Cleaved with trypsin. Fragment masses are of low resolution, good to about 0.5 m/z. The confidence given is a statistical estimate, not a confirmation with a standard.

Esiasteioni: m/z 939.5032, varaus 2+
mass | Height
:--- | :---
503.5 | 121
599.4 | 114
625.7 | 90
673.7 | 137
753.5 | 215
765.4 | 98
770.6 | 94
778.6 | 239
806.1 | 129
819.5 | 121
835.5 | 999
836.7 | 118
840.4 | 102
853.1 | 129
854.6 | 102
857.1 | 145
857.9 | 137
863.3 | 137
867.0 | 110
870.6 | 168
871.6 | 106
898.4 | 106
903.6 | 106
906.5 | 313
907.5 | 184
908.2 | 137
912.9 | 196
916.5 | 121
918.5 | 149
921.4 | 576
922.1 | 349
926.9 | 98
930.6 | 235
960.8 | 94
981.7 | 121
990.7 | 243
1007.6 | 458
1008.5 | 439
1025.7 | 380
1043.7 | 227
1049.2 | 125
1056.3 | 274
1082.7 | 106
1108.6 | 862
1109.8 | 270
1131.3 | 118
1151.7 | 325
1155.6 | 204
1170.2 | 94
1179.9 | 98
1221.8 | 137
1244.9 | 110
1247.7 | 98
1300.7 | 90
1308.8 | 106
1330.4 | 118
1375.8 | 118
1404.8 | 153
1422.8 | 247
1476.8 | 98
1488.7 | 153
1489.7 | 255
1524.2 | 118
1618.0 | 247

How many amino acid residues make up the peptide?
The peptide is 18 residues long.

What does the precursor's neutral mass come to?
The expression (m/z − 1.00728) × 2 evaluates to 1876.992 Da.

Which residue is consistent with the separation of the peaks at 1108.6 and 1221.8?
Gap 113.2: leucine or isoleucine (L/I), residue mass 113.1.

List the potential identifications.
1. AVTLANSLTTAGFQLENK - very high

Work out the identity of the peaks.
| m/z | ion |
|---|---|
| 778.6 | y6 |
| 835.5 | y7 |
| 906.5 | y8 |
| 1007.6 | y9 |
| 1108.6 | y10 |
| 1221.8 | y11 |
| 1308.8 | y12 |
| 1422.8 | y13 |
| 770.6 | b8 |
| 1043.7 | b11 |
| 1247.7 | b13 |
| 1375.8 | b14 |
| 1618.0 | b16 |
| 1476.8 | y14-NH3 |
| 753.5 | b8-NH3 |
| 1025.7 | b11-H2O |
| 1082.7 | b12-H2O |
| 854.6 | y16++ or b9-NH3 |
| 930.6 | precursor-H2O++ |
| 836.7 | y7 isotope |
| 907.5 | y8 isotope |
| 1109.8 | y10 isotope |